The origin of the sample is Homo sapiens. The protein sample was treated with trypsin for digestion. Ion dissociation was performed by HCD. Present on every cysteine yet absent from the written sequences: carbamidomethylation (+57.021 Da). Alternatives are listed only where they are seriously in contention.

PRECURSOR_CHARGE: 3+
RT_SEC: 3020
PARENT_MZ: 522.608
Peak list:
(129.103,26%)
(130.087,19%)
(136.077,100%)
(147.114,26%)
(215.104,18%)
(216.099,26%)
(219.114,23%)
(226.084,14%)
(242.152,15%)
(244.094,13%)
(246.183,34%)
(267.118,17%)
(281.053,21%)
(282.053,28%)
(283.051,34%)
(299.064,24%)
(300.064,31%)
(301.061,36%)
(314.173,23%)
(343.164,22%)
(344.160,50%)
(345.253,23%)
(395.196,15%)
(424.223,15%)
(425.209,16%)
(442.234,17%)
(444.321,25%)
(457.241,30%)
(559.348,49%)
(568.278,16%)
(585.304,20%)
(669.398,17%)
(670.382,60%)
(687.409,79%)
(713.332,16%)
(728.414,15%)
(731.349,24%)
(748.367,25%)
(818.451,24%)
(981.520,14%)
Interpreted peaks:
129.103 → y1-H2O
130.087 → y1-NH3
136.077 → Y immonium
147.114 → y1
215.104 → int. N(+0.98)V
216.099 → b2
242.152 → int. QL
244.094 → int. QN(+0.98)
246.183 → y2
314.173 → int. N(+0.98)VV
343.164 → int. QN(+0.98)V
344.160 → b3
345.253 → y3
442.234 → int. QN(+0.98)VV
444.321 → y4
457.241 → b4
559.348 → y5
568.278 → b5-NH3
585.304 → b5
670.382 → y6-NH3
687.409 → y6
731.349 → b6-NH3
748.367 → b6
818.451 → y7
981.520 → y8
Sequence: TNQLQYMQN(+0.98)VVVK
P(correct): 99%
Modifications: deamidation on N9 | Theoretical neutral mass: 1564.7919 Da | Cleavages seen: 11 of 12 | Protein match: Bromodomain-containing protein 3 (BRD3, Q15059) | Measured neutral mass: 1564.802 Da